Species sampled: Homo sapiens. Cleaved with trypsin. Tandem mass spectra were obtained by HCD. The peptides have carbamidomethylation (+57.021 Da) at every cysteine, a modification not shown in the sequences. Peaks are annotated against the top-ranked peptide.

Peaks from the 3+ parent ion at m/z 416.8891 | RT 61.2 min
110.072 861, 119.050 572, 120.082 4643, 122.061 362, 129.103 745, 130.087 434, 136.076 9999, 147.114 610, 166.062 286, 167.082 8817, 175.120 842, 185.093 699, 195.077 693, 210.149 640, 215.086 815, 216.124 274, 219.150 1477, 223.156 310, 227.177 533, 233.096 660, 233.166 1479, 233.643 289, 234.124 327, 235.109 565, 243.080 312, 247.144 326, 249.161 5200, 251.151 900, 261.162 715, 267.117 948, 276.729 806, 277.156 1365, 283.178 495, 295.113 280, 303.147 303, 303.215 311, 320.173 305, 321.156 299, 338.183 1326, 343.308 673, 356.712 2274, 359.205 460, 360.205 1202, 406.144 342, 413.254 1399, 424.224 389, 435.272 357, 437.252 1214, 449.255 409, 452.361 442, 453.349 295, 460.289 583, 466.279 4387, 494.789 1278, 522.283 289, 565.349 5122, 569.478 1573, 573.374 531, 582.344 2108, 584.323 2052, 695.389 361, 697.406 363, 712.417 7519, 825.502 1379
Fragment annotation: y1 +K at 147.11 | y2 +R at 303.22 | y3 +Y at 466.28 | y3²⁺ at 233.64 | y4 +V at 565.35 | y4²⁺ at 283.18 | y5 +F at 712.42 | y5²⁺ at 356.71 | y6 +L at 825.50 | y6²⁺ at 413.25 | y7²⁺ +Y at 494.79 | y1-H2O at 129.10 | y1-NH3 at 130.09 | y3-NH3 at 449.26 | y5-NH3 at 695.39 | b2-H2O at 243.08 | b3-H2O at 406.14 | a2 at 233.10 | FV-CO internal at 219.15 | LF-CO internal at 233.17 | FV internal at 247.14 | YL-CO internal at 249.16 | LF internal at 261.16 | MY-CO internal at 267.12 | YL internal at 277.16 | MY internal at 295.11 | YR internal at 320.17 | YLF internal at 424.22 | immonium F at 120.08 | immonium Y at 136.08
Top candidate: EMYLFVYRK
Probability correct: 99%
Monoisotopic mass: 1247.6373 Da
Mass error: +6.6 ppm
Intensity explained: 63%
Bonds covered: 7 of 8
From protein: Deoxyribonuclease-1-like 2 (DNASE1L2, Q92874)
Position in protein: 99-107
Species: Homo sapiens
Measured neutral mass: 1247.645 Da
Residues whose order the peaks leave open: E1-M2